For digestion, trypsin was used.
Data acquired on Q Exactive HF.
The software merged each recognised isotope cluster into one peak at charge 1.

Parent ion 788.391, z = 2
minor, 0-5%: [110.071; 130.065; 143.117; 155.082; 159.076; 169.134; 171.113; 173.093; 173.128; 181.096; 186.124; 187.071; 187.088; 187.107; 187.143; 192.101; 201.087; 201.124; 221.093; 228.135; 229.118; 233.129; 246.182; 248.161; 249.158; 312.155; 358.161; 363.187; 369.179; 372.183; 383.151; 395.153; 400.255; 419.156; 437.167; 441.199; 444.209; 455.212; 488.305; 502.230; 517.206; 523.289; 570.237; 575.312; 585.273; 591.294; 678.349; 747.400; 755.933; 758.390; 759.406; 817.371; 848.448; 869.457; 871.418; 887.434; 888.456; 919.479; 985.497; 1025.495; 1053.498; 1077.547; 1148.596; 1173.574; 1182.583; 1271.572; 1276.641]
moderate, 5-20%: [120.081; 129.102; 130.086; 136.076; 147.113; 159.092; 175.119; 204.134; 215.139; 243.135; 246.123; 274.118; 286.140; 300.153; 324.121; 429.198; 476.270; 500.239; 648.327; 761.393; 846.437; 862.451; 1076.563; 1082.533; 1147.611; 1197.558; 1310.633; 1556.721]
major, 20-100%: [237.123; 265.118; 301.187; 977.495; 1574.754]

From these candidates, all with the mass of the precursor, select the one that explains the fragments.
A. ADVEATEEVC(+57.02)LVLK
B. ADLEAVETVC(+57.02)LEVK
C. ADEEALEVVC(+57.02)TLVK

Choice B (ADLEAVETVC(+57.02)LEVK).

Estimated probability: 90%
Peak annotations: 129.102 is y1-18, 130.086 is y1-17, 147.113 is y1, 159.076 is a2, 187.071 is b2, 246.182 is y2, 300.153 is b3, 429.198 is b4, 488.305 is y4, 500.239 is b5, 648.327 is y5, 747.400 is y6, 848.448 is y7, 977.495 is y8, 1076.563 is y9, 1147.611 is y10, 1276.641 is y11